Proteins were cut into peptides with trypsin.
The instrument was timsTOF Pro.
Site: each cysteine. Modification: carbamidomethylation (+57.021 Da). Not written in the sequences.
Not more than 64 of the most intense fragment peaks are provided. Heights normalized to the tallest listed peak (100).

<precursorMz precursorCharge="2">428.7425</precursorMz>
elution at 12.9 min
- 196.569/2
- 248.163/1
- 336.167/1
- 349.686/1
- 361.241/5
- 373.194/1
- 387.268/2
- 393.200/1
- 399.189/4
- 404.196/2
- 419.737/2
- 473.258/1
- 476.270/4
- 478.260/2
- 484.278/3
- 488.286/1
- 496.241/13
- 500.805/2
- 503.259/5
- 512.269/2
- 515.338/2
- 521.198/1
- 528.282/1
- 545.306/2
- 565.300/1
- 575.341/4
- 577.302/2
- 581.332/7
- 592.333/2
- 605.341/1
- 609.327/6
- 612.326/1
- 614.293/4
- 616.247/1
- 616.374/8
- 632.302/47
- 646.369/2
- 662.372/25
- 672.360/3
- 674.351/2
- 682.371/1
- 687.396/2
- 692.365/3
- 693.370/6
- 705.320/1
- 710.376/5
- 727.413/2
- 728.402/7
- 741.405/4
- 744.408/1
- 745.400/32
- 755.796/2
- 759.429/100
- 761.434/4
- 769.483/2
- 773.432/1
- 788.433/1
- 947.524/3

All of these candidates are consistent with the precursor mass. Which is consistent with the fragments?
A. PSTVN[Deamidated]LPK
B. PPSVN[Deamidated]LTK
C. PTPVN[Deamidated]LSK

Chosen: B (PPSVN[Deamidated]LTK). Matched b and y ions by option: 2 for A, 9 for B and 2 for C.

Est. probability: 0.99
Ion assignments: 248.163 -> y2; 361.241 -> y3; 399.189 -> int(PSVN[Deamidated]); 419.737 -> parent-H2O 2+; 476.270 -> y4; 496.241 -> b5; 512.269 -> int(PSVN[Deamidated]L); 575.341 -> y5; 581.332 -> a6; 609.327 -> b6; 662.372 -> y6; 692.365 -> b7-H2O; 710.376 -> b7; 741.405 -> y7-H2O; 759.429 -> y7